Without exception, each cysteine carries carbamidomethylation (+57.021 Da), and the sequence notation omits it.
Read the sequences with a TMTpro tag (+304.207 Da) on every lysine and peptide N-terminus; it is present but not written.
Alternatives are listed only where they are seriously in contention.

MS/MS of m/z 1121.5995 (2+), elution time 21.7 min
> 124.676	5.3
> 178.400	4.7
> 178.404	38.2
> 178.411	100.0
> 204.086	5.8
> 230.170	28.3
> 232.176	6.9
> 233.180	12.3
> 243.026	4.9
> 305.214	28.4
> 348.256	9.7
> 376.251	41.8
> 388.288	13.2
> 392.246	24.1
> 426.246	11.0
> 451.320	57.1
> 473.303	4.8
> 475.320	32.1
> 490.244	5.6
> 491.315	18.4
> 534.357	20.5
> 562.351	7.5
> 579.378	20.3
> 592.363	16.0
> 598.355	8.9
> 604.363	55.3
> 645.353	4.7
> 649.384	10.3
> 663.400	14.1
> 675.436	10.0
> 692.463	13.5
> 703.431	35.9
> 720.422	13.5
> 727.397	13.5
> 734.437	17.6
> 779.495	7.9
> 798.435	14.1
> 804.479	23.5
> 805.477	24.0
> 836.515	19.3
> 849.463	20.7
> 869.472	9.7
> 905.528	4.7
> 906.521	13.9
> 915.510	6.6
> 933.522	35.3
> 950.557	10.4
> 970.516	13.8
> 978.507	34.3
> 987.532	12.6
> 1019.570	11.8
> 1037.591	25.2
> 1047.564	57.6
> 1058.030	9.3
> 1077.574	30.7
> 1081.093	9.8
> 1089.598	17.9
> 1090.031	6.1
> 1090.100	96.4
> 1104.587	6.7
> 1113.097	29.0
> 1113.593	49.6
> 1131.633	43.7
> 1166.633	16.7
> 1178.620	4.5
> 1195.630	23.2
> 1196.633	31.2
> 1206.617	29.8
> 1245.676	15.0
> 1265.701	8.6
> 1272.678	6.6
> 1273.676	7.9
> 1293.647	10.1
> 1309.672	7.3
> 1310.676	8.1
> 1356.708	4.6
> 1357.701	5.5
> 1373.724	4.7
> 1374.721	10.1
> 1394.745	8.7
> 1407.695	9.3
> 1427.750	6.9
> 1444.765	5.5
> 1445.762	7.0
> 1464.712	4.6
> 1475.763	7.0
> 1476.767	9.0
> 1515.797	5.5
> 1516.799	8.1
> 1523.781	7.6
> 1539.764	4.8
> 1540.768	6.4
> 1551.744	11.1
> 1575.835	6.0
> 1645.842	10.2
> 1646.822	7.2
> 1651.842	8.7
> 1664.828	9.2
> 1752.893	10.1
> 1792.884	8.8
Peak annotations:
451.320 y1 +K
598.355 y2 +M[Oxidation]
727.397 y3 +E
798.435 y4 +A
869.472 y5 +A
970.516 y6 +T
1195.630 y8 +PQ
1309.672 y9 +N
1539.764 y11 +TE
376.251 b1 +A
475.320 b2 +V
604.363 b3 +E
703.431 b4 +V
804.479 b5 +T
933.522 b6 +E
1047.564 b7 +N
1272.678 b9 +PQ
1373.724 b10 +T
1444.765 b11 +A
1515.797 b12 +A
534.357 y2-CH4SO
663.400 y3-CH4SO
734.437 y4-CH4SO
805.477 y5-CH4SO
906.521 y6-CH4SO
1131.633 y8-CH4SO
1245.676 y9-CH4SO
1374.721 y10-CH4SO
1475.763 y11-CH4SO
915.510 b6-H2O
1356.708 b10-NH3
348.256 a1
675.436 a4
905.528 a6
1019.570 a7
1089.598 p-CH4SO++
305.214 cleaved tag
1196.633 y8 isotope
1273.676 b9 isotope
1310.676 y9 isotope
1357.701 b10-NH3 isotope
1445.762 b11 isotope
1476.767 y11-CH4SO isotope
1516.799 b12 isotope
1540.768 y11 isotope
Potential peptides:
1. AVEVTENPQTAAEM[Oxidation]K, 99%
Modifications: oxidation on M14
Formula: C83[13C]14H162N20[15N]4O33S
Backbone bonds with an ion: 13 of 14
Protein match: Glutamate-rich protein 5 (ERICH5, Q6P6B1)
Taxon: Homo sapiens
Order not shown by the fragments: P8-Q9

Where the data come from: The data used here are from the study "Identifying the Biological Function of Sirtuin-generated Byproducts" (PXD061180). The specimen is from Homo sapiens. HCT116 NP-40 lysates treated 30 min with 1 mM metabolite or water, heated 48-58 °C, soluble fraction pooled, SP3 trypsin/LysC digestion, TMTpro labelling, basic RP fractionation (12 fractions), nanoLC-MS/MS on Orbitrap Fusion Lumos, HCD MS2. Conditions of this sample: strain: HCT116; material: cell lysate; extract: soluble fraction after 48-58 °C heat gradient; multiplexed treatments: water control, O-acetyl-ADP-ribose, ADP-ribose, nicotinamide, NAD, AMP (1 mM each). Peptides were generated by digestion with trypsin. MS2 spectra: HCD, acquired on Orbitrap Fusion Lumos.